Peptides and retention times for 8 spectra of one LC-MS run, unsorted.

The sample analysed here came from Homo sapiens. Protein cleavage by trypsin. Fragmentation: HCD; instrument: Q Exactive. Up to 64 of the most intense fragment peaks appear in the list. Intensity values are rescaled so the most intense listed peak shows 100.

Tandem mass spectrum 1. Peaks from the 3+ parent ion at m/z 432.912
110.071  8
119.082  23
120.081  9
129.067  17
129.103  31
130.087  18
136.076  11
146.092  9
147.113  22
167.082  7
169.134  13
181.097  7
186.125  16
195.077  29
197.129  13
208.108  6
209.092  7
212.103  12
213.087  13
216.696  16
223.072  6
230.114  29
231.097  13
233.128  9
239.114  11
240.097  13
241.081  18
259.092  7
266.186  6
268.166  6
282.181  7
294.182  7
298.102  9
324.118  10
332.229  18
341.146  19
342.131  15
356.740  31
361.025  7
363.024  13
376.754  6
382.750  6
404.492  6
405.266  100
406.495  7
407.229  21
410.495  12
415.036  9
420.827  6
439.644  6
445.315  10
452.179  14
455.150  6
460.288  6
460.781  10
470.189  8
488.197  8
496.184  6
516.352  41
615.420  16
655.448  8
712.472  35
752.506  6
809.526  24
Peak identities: y7++ = 405.266; y4+ = 516.352; y6+ = 712.472; y1-H2O+ = 129.103; y6++ = 356.740; int. TQ = 230.114; y7+ = 809.526; y1+ = 147.113; y1-NH3+ = 130.087; b2-H2O+ = 241.081; y2+ = 332.229; y5+ = 615.420; b3-H2O+ = 342.131; int. PV-CO = 169.134; int. PV = 197.129; a2+ = 231.097; int. TQ-H2O = 212.103; y3+ = 445.315; y8-NH3++ = 460.781; b4+ = 488.197; b4-H2O+ = 470.189; b2+ = 259.092; int. PPV = 294.182; int. PVA = 268.166
Sequence: EETQPPVALK[+57.0215]K, probability 90%
tR = 22.1 min

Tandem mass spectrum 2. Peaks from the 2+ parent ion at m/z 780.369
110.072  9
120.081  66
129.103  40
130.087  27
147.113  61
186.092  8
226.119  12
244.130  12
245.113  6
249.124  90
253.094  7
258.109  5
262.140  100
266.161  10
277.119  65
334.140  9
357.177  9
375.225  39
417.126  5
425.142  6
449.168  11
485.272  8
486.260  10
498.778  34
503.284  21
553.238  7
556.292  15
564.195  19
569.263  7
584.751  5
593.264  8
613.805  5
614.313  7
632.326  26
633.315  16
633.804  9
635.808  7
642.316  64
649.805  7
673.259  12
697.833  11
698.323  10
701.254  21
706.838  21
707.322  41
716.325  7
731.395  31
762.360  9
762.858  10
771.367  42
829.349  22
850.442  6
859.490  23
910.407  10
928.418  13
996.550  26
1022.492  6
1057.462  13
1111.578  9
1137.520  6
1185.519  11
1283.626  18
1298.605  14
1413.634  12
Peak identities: y2+ = 262.140; a2+ = 249.124; imm. F = 120.081; b2+ = 277.119; y11++ = 642.316; y1+ = 147.113; prec-H2O++ = 771.367; b12++ = 707.322; y1-H2O+ = 129.103; y3+ = 375.225; y8++ = 498.778; y6+ = 731.395; y1-NH3+ = 130.087; y5+ = 632.326; y8+ = 996.550; y7+ = 859.490; b7+ = 829.349; y4+ = 503.284; b6+ = 701.254; y12++ = 706.838; b5+ = 564.195; y11+ = 1283.626; y11-H2O++ = 633.315; y9++ = 556.292; b11+ = 1298.605; b9+ = 1057.462; b8+ = 928.418; y2-H2O+ = 244.130; a6+ = 673.259; b12+ = 1413.634; y12-H2O++ = 697.833; b10+ = 1185.519; b4+ = 449.168; b8-H2O+ = 910.407; y4-NH3+ = 486.260; int. HK = 266.161; imm. H = 110.072; y11-NH3++ = 633.804; int. VEQ = 357.177; b3+ = 334.140; y9+ = 1111.578; y4-H2O+ = 485.272; b10++ = 593.264; y5-H2O+ = 614.313; b11++ = 649.805; int. DH = 253.094; y2-NH3+ = 245.113; int. GDDH = 425.142; y10++ = 613.805; int. EGDD = 417.126; b10-NH3++ = 584.751; int. EQ = 258.109
Sequence: FEGDDHKVEQLDK, probability 90%
tR = 56.6 min

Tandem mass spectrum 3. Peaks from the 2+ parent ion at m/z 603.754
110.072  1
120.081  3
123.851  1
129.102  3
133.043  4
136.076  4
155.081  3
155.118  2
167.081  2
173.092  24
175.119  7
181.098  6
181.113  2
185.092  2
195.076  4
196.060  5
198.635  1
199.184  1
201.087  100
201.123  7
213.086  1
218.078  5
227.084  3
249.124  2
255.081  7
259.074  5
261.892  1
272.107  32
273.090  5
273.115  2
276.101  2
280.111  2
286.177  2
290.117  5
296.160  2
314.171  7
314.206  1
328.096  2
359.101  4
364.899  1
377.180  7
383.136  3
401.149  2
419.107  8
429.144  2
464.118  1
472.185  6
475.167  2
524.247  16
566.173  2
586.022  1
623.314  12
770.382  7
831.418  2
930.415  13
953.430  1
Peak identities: y4+ = 524.247; y7+ = 930.415; y5+ = 623.314; b3-H2O+ = 419.107; y3+ = 377.180; y1+ = 175.119; y6+ = 770.382; b2-H2O+ = 259.074; imm. C(cam) = 133.043; imm. F = 120.081; b4-H2O+ = 566.173; b2-CH4SO+ = 213.086
Sequence: EM[+15.9949]C[+57.0215]FVFSDR, probability 99%
tR = 41.5 min

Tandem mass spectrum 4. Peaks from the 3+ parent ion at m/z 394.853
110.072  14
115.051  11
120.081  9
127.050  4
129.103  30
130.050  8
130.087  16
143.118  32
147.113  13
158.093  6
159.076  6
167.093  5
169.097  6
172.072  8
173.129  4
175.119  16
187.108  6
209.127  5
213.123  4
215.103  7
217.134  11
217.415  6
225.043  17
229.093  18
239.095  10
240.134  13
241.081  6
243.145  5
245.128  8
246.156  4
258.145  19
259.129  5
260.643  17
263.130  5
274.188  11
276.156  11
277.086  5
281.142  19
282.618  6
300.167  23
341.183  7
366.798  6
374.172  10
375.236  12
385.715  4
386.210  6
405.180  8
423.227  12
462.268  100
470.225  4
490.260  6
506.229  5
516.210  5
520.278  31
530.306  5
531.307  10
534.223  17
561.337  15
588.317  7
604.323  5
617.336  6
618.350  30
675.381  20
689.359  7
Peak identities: y4+ = 520.278; y1-H2O+ = 129.103; b2+ = 258.145; b4+ = 534.223; y4++ = 260.643; y1-NH3+ = 130.087; y1+ = 147.113; b2-H2O+ = 240.134; y3+ = 423.227; y2+ = 276.156; int. EPF = 374.172; imm. F = 120.081; b3+ = 405.180; b3-CH4SO+ = 341.183; a4+ = 506.229; y2-NH3+ = 259.129; b4-H2O+ = 516.210; b4-CH4SO+ = 470.225
Sequence: KEM[+15.9949]EEPFEK, probability 99%
tR = 17.5 min

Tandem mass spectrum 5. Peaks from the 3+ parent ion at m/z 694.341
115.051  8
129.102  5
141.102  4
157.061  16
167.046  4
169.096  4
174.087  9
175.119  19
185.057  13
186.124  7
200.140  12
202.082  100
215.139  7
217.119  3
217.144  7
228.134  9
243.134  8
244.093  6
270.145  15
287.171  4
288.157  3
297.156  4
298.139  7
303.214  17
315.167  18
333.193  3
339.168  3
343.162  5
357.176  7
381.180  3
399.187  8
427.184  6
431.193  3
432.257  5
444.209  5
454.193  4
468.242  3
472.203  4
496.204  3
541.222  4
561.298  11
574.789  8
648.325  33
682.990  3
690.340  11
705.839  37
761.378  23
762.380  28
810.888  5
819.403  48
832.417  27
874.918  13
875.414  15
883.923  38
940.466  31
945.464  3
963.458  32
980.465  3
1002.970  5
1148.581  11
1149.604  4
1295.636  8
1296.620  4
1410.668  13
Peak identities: b2+ = 202.082; y13++ = 819.403; y14++ = 883.923; y11++ = 705.839; y10++ = 648.325; y8+ = 963.458; y15++ = 940.466; y12++ = 762.380; y7+ = 832.417; y6+ = 761.378; y1+ = 175.119; b3+ = 315.167; y2+ = 303.214; y14-NH3++ = 875.414; y11+ = 1410.668; b2-NH3+ = 185.057; y14-H2O++ = 874.918; int. NL-CO = 200.140; y9+ = 1148.581; y4+ = 561.298; y5+ = 690.340; a2+ = 174.087; int. NL = 228.134; y10+ = 1295.636; int. LE = 243.134; y9++ = 574.789; int. NLE = 357.176; int. LE-CO = 215.139; b3-NH3+ = 298.139; b4-NH3+ = 427.184; int. EN = 244.093; y3+ = 432.257; b4+ = 444.209; y13-NH3++ = 810.888; int. NID = 343.162; a3+ = 287.171; b5-NH3+ = 541.222; b3-H2O+ = 297.156; int. ENID = 472.203; int. FK[+57.0215] = 333.193; int. NLE-H2O = 339.168
Sequence: SNLENIDFK[+57.0215]MAAEEEKR, probability 90%
tR = 39.3 min

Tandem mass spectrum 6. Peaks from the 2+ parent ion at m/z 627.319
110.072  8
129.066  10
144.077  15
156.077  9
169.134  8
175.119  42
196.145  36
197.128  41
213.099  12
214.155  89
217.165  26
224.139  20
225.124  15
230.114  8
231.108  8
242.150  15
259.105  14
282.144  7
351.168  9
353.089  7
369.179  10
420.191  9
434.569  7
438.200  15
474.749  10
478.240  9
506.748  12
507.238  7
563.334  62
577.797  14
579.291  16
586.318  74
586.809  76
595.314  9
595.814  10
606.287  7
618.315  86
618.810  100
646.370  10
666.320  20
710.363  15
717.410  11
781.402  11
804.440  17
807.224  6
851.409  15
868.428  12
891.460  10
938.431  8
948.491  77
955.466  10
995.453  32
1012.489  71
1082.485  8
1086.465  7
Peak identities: prec-NH3++ = 618.810; a2+ = 214.155; prec-H2O++ = 618.315; y9-CH4SO+ = 948.491; y9+ = 1012.489; y4+ = 563.334; y1+ = 175.119; y9-NH3+ = 995.453; b2-H2O+ = 224.139; y7-CH4SO+ = 804.440; y5+ = 710.363; y7-NH3+ = 851.409; b2+ = 242.150; b2-NH3+ = 225.124; y7+ = 868.428; y9++ = 506.748; y6+ = 781.402; y9-CH4SO++ = 474.749; y8+ = 955.466; y5-CH4SO+ = 646.370; b4-NH3+ = 369.179; y8++ = 478.240; b3-NH3+ = 282.144
Sequence: QIGSSAM[+15.9949]PYKR, probability 99%
tR = 16.2 min

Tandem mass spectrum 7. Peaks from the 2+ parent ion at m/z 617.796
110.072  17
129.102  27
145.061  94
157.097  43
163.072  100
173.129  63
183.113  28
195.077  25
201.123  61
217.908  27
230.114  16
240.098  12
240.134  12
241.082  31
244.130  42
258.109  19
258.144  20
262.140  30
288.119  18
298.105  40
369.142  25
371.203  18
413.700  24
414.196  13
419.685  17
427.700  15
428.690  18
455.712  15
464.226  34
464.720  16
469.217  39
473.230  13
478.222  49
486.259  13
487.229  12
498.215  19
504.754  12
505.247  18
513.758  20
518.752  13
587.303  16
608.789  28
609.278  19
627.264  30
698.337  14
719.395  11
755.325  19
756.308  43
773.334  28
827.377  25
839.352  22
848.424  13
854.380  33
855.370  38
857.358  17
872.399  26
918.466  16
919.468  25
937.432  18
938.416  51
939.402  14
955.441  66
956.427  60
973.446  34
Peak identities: y2+ = 163.072; y2-H2O+ = 145.061; b8-H2O+ = 955.441; int. VT-CO = 173.129; int. VT = 201.123; b8-NH3+ = 956.427; b8-H2O++ = 478.222; b6-NH3+ = 756.308; int. VG = 157.097; y3-H2O+ = 244.130; b7-NH3+ = 855.370; b8+ = 973.446; b7-H2O+ = 854.380; b2-NH3+ = 241.082; y3+ = 262.140; b5-NH3+ = 627.264; b6+ = 773.334; prec-H2O++ = 608.789; int. VT-H2O = 183.113; int. VG-CO = 129.102; b7+ = 872.399; b3-H2O+ = 369.142; int. EK = 258.144; prec-NH3++ = 609.278; b2+ = 258.109; b4-NH3+ = 498.215; b6-H2O+ = 755.325; a2+ = 230.114; b7-H2O++ = 427.700; y8+ = 848.424; int. KEEV = 486.259; int. EK-H2O = 240.134; b8++ = 487.229; b2-H2O+ = 240.098
Sequence: QEEKEEVTVGS, probability 99%
tR = 18.6 min

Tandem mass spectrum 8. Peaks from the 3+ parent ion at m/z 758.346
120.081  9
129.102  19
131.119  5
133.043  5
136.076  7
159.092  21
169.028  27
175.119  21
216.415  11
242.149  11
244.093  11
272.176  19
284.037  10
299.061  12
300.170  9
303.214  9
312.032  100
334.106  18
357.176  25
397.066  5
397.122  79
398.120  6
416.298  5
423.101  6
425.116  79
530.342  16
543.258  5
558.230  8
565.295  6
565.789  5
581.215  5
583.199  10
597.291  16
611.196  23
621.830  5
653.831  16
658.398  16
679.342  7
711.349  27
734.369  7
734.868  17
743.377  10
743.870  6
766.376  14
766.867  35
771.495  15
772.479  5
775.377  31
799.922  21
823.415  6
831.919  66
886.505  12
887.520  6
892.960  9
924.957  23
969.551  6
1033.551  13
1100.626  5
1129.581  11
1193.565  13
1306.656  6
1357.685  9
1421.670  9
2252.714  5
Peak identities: b2+ = 312.032; b3+ = 425.116; a3+ = 397.122; y13++ = 831.919; y12-NH3++ = 766.867; y12++ = 775.377; y11++ = 711.349; int. IQD = 357.176; b4+ = 611.196; y14++ = 924.957; y1+ = 175.119; imm. W = 159.092; y13-CH4SO++ = 799.922; int. LW-CO = 272.176; y5+ = 658.398; y10++ = 653.831; y9++ = 597.291; y4+ = 530.342; y12-H2O++ = 766.376; y9+ = 1193.565; y8+ = 1033.551; y7+ = 886.505; y9-CH4SO+ = 1129.581; int. IQ = 242.149; int. QD = 244.093; a4+ = 583.199; y12-CH4SO++ = 743.377; a2+ = 284.037; int. LW = 300.170; y2+ = 303.214; y11-CH4SO+ = 1357.685; y14-CH4SO++ = 892.960; y8-CH4SO+ = 969.551; y10+ = 1306.656; int. C[+57.0215]M[+15.9949]D = 423.101; y9-CH4SO++ = 565.295; int. WIQD = 543.258; imm. C(cam) = 133.043; y3+ = 416.298
Sequence: C[+47.9847]C[+57.0215]LWIQDLC[+57.0215]M[+15.9949]DLQNLKR, probability 90%
tR = 58.8 min